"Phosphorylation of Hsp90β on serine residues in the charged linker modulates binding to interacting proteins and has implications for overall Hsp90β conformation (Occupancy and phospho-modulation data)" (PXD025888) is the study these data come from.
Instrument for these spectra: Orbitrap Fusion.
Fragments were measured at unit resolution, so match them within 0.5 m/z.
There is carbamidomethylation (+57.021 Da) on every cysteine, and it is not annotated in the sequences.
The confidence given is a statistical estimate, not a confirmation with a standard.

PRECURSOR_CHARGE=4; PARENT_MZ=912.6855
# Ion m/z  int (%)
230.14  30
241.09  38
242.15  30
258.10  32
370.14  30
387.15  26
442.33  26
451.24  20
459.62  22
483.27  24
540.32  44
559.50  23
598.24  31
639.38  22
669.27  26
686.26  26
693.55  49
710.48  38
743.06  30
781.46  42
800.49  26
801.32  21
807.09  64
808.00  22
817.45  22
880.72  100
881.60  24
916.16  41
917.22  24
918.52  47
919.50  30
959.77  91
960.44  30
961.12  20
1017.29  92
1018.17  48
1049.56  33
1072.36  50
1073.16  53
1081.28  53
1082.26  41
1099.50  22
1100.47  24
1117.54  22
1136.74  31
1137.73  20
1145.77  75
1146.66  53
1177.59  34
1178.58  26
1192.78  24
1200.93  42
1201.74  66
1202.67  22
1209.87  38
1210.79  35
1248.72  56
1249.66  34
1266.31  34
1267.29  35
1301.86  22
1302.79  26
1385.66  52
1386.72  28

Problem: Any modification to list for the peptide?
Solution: Yes, the peptide bears a heavy SILAC label on R34.

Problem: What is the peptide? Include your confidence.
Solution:
1. QEELDAMTQALQEQDSAFGAVHAQMHAAVGQLGR(+10), probability 0.99

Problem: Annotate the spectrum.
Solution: a2 (230.14), b2 (258.10), b3-17 (370.14), b3 (387.15), y9(2+) or b8(2+) (459.62), y4 (483.27), y5 (540.32), b10(2+) (559.50), y6 (639.38), b6-17 (669.27), b6 (686.26), y7 (710.48), y14(2+) (743.06), y8 (781.46), y23(3+) or y16(2+) (807.09), b7 (817.45), y17(2+) (880.72), y18(2+) (916.16), y9 (918.52), y9 M+1 (919.50), y19(2+) (959.77), y20(2+) (1017.29), y10 (1049.56), y21(2+) (1081.28), b10-18 (1099.50), b10-17 (1100.47), b10 (1117.54), y22(2+) (1145.77), y11 (1177.59), y11 M+1 (1178.58), b22(2+) (1200.93), y23(2+) (1209.87), y12 (1248.72), y12 M+1 (1249.66), y24(2+) (1266.31), y25(2+) (1301.86), y13 (1385.66), y13 M+1 (1386.72)

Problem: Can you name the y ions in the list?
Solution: y4, y5, y6, y7, y8, y9, y10, y11, y12, y13, y14, y17, y18, y19, y20, y21, y22, y23, y24 and y25.